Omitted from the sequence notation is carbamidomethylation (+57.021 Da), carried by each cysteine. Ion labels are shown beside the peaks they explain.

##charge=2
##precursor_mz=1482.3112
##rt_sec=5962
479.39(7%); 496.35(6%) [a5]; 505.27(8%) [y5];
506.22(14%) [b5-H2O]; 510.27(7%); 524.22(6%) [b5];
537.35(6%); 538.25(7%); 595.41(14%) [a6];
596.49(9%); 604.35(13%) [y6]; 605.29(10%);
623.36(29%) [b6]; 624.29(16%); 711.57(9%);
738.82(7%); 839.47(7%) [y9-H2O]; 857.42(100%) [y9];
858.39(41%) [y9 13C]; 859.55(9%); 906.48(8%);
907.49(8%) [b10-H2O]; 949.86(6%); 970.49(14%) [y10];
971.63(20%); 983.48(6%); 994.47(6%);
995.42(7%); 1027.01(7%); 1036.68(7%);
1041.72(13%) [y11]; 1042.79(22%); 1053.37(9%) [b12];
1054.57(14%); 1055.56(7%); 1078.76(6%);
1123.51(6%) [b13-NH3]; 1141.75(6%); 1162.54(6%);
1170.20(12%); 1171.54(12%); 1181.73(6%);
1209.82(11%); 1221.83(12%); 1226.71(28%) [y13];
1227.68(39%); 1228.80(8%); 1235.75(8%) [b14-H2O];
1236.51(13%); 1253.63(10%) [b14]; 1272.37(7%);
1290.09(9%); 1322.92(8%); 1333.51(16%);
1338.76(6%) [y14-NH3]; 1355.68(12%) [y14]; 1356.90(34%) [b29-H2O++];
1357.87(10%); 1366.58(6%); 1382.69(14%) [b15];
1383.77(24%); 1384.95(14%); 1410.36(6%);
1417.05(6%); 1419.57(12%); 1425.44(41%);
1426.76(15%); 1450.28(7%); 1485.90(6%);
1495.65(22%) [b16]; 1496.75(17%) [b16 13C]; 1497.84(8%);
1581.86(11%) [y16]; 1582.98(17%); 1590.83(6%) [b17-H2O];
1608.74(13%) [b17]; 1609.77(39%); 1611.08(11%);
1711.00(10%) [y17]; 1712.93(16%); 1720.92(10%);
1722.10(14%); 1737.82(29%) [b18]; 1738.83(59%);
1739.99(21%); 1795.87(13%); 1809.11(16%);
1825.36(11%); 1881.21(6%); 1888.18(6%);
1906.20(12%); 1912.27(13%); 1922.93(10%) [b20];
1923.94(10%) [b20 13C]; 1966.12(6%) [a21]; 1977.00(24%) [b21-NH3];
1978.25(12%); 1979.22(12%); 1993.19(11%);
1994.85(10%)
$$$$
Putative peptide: DALSHVSTGGGASLELLEGKALPGVVALSSK [highly likely]
Modified residues: none
Elemental formula: C129H219N35O44
Calculated monoisotopic mass: 2962.5975 Da
Bonds covered: 13 of 30
Precursor neutral mass: 2962.608 Da
Order not shown by the fragments: D1-H5, S7-A12, S13-L14, G19-K20, P23-V25, A27-K31

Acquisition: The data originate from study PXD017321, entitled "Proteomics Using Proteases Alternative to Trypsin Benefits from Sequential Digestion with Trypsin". Source organism: Schizosaccharomyces pombe OY26. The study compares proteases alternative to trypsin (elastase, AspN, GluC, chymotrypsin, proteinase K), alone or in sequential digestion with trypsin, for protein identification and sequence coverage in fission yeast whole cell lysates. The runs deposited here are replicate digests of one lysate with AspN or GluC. Sample details: strain: oy26; material: whole cell lysate; extract: in-gel digest with AspN. Enzymatic digestion was performed using Asp-N. For these measurements the instrument was LTQ Orbitrap Elite and fragmentation was done by CID. MS2 resolution: low (0.5 m/z tolerance).